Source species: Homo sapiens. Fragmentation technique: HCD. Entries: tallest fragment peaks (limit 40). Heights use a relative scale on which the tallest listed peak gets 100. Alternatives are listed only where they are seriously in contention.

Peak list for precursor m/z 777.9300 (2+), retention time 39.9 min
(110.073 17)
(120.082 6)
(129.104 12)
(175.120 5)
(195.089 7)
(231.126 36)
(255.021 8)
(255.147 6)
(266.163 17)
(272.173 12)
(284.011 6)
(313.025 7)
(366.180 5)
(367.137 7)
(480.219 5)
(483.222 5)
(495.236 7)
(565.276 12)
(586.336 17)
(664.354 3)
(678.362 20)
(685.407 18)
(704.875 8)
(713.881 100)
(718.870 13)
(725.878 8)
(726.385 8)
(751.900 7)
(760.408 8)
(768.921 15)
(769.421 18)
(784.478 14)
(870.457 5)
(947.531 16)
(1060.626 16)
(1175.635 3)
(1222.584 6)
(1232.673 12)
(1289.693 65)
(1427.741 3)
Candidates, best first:
  KHGGDLYVVGGSIPR [confident]
Mods: none | Mass error: +9.0 ppm | Matched intensity: 69% | Backbone bonds with an ion: 11 of 14 | Taxon: Homo sapiens | Observed mass: 1553.845 Da | Stretches of unproven order: G10-I13
Fragment ions:
y1 175.120
y2 272.173
y6 586.336
y7 685.407
y8 784.478
y9 947.531
y10 1060.626
y11 1175.635
y12 1232.673
y13 1289.693
y14++ 713.881
b2 266.163
b5 495.236
b8 870.457
y2-NH3 255.147
y14-H2O++ 704.875
prec-H2O++ 768.921
prec-NH3++ 769.421
internal-HG 195.089
internal-HGGD 367.137
imm. H 110.073